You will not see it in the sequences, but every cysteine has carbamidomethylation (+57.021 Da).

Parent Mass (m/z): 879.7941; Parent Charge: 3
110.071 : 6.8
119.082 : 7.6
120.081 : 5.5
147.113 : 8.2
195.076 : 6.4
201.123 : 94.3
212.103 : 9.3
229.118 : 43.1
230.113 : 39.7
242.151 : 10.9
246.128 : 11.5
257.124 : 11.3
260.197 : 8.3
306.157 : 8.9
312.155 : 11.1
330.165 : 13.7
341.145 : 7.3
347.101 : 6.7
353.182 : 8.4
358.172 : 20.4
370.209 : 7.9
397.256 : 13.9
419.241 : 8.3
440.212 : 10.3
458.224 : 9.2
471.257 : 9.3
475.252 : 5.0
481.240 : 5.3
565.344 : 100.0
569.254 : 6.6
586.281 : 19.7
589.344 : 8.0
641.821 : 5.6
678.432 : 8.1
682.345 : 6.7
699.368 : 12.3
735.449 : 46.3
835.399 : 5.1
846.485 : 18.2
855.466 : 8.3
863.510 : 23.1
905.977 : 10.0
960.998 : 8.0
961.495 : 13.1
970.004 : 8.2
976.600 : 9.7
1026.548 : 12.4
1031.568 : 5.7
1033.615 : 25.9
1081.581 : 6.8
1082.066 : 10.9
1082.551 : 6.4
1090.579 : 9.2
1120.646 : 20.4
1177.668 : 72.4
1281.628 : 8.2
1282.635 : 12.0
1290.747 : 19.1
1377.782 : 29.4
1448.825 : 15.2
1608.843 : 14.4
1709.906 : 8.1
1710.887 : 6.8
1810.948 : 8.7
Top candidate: DITQQLQTTCASLGSGLQGLPAHIK - 99%
Chemical formula: C112H189N33O38S | Share of listed intensity explained: 88% | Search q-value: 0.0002
What each peak is:
110.071 : 6.8 <imm. H>
119.082 : 7.6 <?>
120.081 : 5.5 <?>
147.113 : 8.2 <y1>
195.076 : 6.4 <?>
201.123 : 94.3 <a2>
212.103 : 9.3 <TQ-H2O internal>
229.118 : 43.1 <b2>
230.113 : 39.7 <TQ internal>
242.151 : 10.9 <QL internal>
246.128 : 11.5 <?>
257.124 : 11.3 <QQ internal>
260.197 : 8.3 <y2>
306.157 : 8.9 <PAH internal>
312.155 : 11.1 <b3-H2O>
330.165 : 13.7 <b3>
341.145 : 7.3 <?>
347.101 : 6.7 <?>
353.182 : 8.4 <?>
358.172 : 20.4 <TQQ internal>
370.209 : 7.9 <QQL internal>
397.256 : 13.9 <y3>
419.241 : 8.3 <LPAH internal>
440.212 : 10.3 <b4-H2O>
458.224 : 9.2 <b4>
471.257 : 9.3 <ITQQ internal>
475.252 : 5.0 <?>
481.240 : 5.3 <?>
565.344 : 100.0 <y5>
569.254 : 6.6 <b5-NH3>
586.281 : 19.7 <b5>
589.344 : 8.0 <y12++>
641.821 : 5.6 <?>
678.432 : 8.1 <y6>
682.345 : 6.7 <b6-NH3>
699.368 : 12.3 <b6>
735.449 : 46.3 <y7>
835.399 : 5.1 <?>
846.485 : 18.2 <y8-NH3>
855.466 : 8.3 <?>
863.510 : 23.1 <y8>
905.977 : 10.0 <y18++>
960.998 : 8.0 <y19-H2O++>
961.495 : 13.1 <y19-NH3++>
970.004 : 8.2 <y19++>
976.600 : 9.7 <y9>
1026.548 : 12.4 <y20++>
1031.568 : 5.7 <?>
1033.615 : 25.9 <y10>
1081.581 : 6.8 <y21-H2O++>
1082.066 : 10.9 <y21-NH3++>
1082.551 : 6.4 <?>
1090.579 : 9.2 <y21++>
1120.646 : 20.4 <y11>
1177.668 : 72.4 <y12>
1281.628 : 8.2 <?>
1282.635 : 12.0 <?>
1290.747 : 19.1 <y13>
1377.782 : 29.4 <y14>
1448.825 : 15.2 <y15>
1608.843 : 14.4 <y16>
1709.906 : 8.1 <y17>
1710.887 : 6.8 <?>
1810.948 : 8.7 <y18>

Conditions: Sampled organism(s): Bos taurus. Experimental condition: strain: Holstein; material: rumen epithelium. The protease here was trypsin. For these measurements the instrument was Q Exactive HF and fragmentation was done by HCD.